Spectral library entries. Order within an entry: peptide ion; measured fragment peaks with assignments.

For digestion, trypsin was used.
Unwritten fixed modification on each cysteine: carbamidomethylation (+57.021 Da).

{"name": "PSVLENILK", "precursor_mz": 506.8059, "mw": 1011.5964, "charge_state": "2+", "data": {"71.0685": 0.069, "72.0809": [0.247, "V immonium"], "73.0468": 0.017, "84.0446": [0.035, "E-H2O immonium"], "84.0809": [0.197, "K-NH3 immonium"], "86.0965": [1.000, "L/I immonium"], "87.0442": 0.020, "87.0553": [0.021, "N immonium"], "87.7250": 0.017, "88.0390": 0.019, "89.0597": 0.028, "92.4314": 0.038, "101.0711": 0.026, "110.0714": 0.064, "120.0806": 0.183, "129.1024": [0.157, "y1-H2O"], "130.0864": [0.146, "y1-NH3"], "136.0755": 0.090, "141.6476": 0.015, "143.1175": 0.019, "147.1128": [0.163, "y1"], "155.0821": 0.018, "157.0974": [0.164, "a2"], "167.0814": [0.086, "b2-H2O"], "169.6519": 0.018, "173.1285": 0.022, "185.0919": [0.197, "b2"], "243.1348": [0.027, "int. LE"], "244.0903": [0.019, "int. EN"], "260.1967": [0.072, "y2"], "266.1503": [0.072, "b3-H2O"], "284.1599": [0.060, "b3"], "319.1110": 0.031, "357.1760": [0.065, "int. LEN"], "397.2516": 0.020, "470.2618": [0.028, "int. LENI"], "487.3240": [0.034, "y4"], "569.3245": 0.020, "729.4470": [0.140, "y6"], "753.4101": [0.027, "b7"], "828.5183": [0.071, "y7"], "915.5539": [0.124, "y8"]}}
Chance of being right: 99%

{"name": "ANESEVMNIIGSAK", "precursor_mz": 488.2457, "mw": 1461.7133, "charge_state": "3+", "data": {"102.0549": [0.068, "E immonium"], "104.0528": [1.000, "M immonium"], "105.1441": 0.029, "105.3478": 0.028, "107.8084": 0.029, "110.0713": 0.964, "117.3715": 0.022, "120.0571": 0.046, "120.0809": 0.462, "125.9495": 0.032, "129.1022": [0.323, "y1-H2O"], "130.0863": [0.067, "y1-NH3"], "133.0429": 0.130, "133.0856": 0.057, "136.0756": 0.133, "141.0660": 0.118, "143.1176": 0.037, "147.1130": [0.241, "y1"], "155.1175": 0.060, "157.1328": 0.041, "158.1006": 0.328, "159.0764": 0.045, "169.0607": [0.043, "b2-NH3"], "175.1189": 0.170, "177.1013": 0.046, "184.1695": 0.030, "185.1289": 0.044, "186.0872": [0.108, "b2"], "187.0713": 0.142, "189.0857": 0.035, "197.1286": 0.027, "200.1386": [0.131, "y2-H2O"], "203.1212": 0.607, "215.1028": 0.056, "215.1400": 0.027, "217.0817": 0.042, "218.1501": [0.063, "y2"], "221.6643": 0.026, "228.1345": 0.054, "231.1154": 0.042, "244.0909": 0.048, "246.0898": 0.045, "251.1512": 0.046, "257.1390": 0.035, "263.1392": 0.101, "267.1150": 0.028, "285.1348": 0.045, "286.1391": 0.053, "300.1560": 0.130, "305.1817": [0.048, "y3"], "324.1296": 0.033, "324.1725": 0.032, "344.1930": [0.042, "y4-H2O"], "362.2031": [0.386, "y4"], "443.3861": 0.030, "444.2324": 0.062, "475.2861": [0.383, "y5"], "588.3712": [0.067, "y6"], "595.3035": 0.034, "612.3271": 0.460, "630.2762": [0.038, "b6"], "697.3652": 0.032, "702.4103": [0.185, "y7"], "772.3525": 0.211, "833.4407": 0.041, "871.4162": 0.106, "955.4469": 0.053, "1000.4692": 0.043, "1057.4777": 0.137}}
Chance of being right: 99%

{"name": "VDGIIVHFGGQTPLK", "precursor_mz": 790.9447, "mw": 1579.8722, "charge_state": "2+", "data": {"110.0711": [0.294, "H immonium"], "118.6093": 0.103, "120.0806": [0.201, "F immonium"], "129.1019": [0.607, "y1-H2O"], "130.0861": [0.145, "y1-NH3"], "135.8136": 0.089, "136.0755": 0.149, "143.1181": 0.111, "143.6555": 0.092, "147.1126": [0.278, "y1"], "172.1146": 0.253, "182.3882": 0.118, "203.9321": 0.123, "211.1454": [0.143, "int. PL"], "215.1040": [0.137, "b2"], "217.1368": 0.936, "261.1565": 0.185, "265.3483": 0.131, "272.1241": [0.622, "b3"], "286.1366": 0.142, "313.1999": 0.168, "314.1333": 0.640, "339.2003": 0.203, "357.2106": 0.604, "357.2504": [0.589, "y3"], "385.2064": [0.302, "b4"], "392.1975": 0.224, "399.2251": [0.196, "int. DGII"], "458.9436": 0.195, "498.2942": [0.178, "b5"], "700.3961": [0.342, "y7"], "734.4305": [0.185, "b7"], "751.4146": 0.831, "847.4676": [1.000, "y8"], "919.4939": 0.186, "984.5280": [0.769, "y9"], "1083.6033": [0.696, "y10"], "1084.5839": 0.247, "1232.6233": 0.241}}
Chance of being right: 99%

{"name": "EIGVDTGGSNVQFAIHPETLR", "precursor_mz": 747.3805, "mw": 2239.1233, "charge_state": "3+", "data": {"157.0973": [0.119, "int. GV"], "160.0790": 0.039, "170.1174": 0.043, "171.0763": 0.042, "175.1198": [0.112, "y1"], "185.0915": 0.020, "186.1236": [0.041, "y3-H2O++"], "189.0872": [0.048, "int. DT-CO"], "197.1285": 0.302, "199.0712": [0.020, "int. DT-H2O"], "202.0824": [0.049, "int. SN"], "203.1027": 0.229, "214.1186": [0.045, "int. NV"], "215.1043": [0.021, "int. VD"], "215.1391": [0.840, "a2"], "217.0809": [0.108, "int. DT"], "225.1232": [0.308, "b2-H2O"], "228.1333": [0.020, "int. VQ"], "231.0972": 0.359, "243.1338": [0.186, "b2"], "254.1496": 0.083, "256.0920": 0.019, "259.1055": [0.047, "int. GSN"], "260.1971": 0.023, "262.1184": 0.219, "272.1239": [0.145, "int. GVD"], "282.1436": [0.180, "b3-H2O"], "288.2028": [0.039, "y2"], "300.1234": 0.021, "300.1551": [0.249, "b3"], "316.1242": [0.021, "int. GGSN"], "327.2020": 0.018, "328.1500": [0.018, "int. PET"], "330.1761": 0.019, "331.1243": [0.023, "int. DTGG"], "353.2178": 0.351, "358.1705": [0.021, "int. GSNV"], "361.1881": 0.091, "371.2292": 0.078, "373.1635": 0.019, "378.1648": 0.048, "381.2130": [0.081, "b4-H2O"], "382.1368": 0.025, "387.1981": 0.020, "389.2481": [0.087, "y3"], "398.1651": 0.019, "400.1459": 0.039, "404.2123": 0.064, "415.1918": 0.071, "418.1591": 0.019, "444.2166": 0.022, "474.1970": 0.021, "475.1828": 0.062, "481.2023": 0.021, "491.2463": 0.208, "492.1987": 0.084, "515.1759": 0.018, "516.2422": 0.041, "518.2927": [0.041, "y4"], "526.2274": 0.024, "546.2485": 0.030, "556.2373": 0.049, "573.2657": 0.054, "574.2531": 0.060, "591.2800": 0.155, "596.2268": 0.021, "597.2953": 0.020, "598.3162": [0.058, "y5-NH3"], "606.2677": 0.107, "614.2467": 0.049, "615.3463": [1.000, "y5"], "631.2697": 0.063, "644.2941": 0.021, "677.3085": 0.283, "704.3580": 0.022, "734.4009": [0.019, "y6-H2O"], "735.3843": [0.020, "y6-NH3"], "741.3217": 0.019, "752.4051": [0.709, "y6"], "790.3934": 0.429, "865.4883": [0.272, "y7"], "867.4866": 0.019, "889.3679": 0.019, "903.4775": 0.600, "921.4576": [0.024, "y17++"], "936.5276": [0.375, "y8"], "1002.5503": 0.120, "1011.5009": 0.047, "1083.5948": [0.355, "y9"], "1116.5962": 0.130, "1194.6353": [0.081, "y10-NH3"], "1211.6508": [0.393, "y10"], "1227.5769": 0.054, "1263.6609": 0.159, "1310.7131": [0.104, "y11"], "1383.6833": 0.043, "1384.6660": 0.018, "1424.7570": [0.023, "y12"], "1425.7694": 0.044, "1626.8552": 0.020}}
Chance of being right: 99%